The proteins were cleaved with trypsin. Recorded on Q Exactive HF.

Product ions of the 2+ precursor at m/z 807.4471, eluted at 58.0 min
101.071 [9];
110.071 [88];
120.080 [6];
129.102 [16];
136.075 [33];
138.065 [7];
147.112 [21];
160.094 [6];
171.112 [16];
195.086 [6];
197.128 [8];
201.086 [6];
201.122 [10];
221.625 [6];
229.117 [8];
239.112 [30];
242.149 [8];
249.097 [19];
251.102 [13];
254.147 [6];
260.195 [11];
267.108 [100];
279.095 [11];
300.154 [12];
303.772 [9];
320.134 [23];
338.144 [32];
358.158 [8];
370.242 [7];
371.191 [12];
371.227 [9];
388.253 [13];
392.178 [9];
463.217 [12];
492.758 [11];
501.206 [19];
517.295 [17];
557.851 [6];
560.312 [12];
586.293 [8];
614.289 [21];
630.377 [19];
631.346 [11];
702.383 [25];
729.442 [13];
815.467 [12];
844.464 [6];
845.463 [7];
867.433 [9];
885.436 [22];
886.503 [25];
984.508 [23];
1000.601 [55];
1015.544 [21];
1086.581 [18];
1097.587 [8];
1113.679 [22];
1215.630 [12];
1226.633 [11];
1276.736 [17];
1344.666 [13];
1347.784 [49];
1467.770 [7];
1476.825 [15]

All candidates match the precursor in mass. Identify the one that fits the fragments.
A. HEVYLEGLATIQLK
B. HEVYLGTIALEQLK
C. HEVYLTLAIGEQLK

The peptide is HEVYLGTIALEQLK (B). b and y ions that find a matching peak: 8 for A, 13 for B and 10 for C.

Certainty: high
Labelled peaks: 101.071 Imm-Q, 110.071 Imm-H, 129.102 y1-H2O, 136.075 Imm-Y, 147.112 y1, 171.112 int LG, 201.122 int EV-CO, 229.117 int EV, 239.112 a2, 242.149 int QL, 249.097 b2-H2O, 260.195 y2, 267.108 b2, 370.242 y3-H2O, 371.191 int LEQ, 371.227 y3-NH3, 388.253 y3, 392.178 int EVY, 492.758 b9²⁺, 517.295 y4, 630.377 y5, 984.508 b9, 1097.587 b10, 1226.633 b11, 1347.784 y12, 1467.770 b13, 1476.825 y13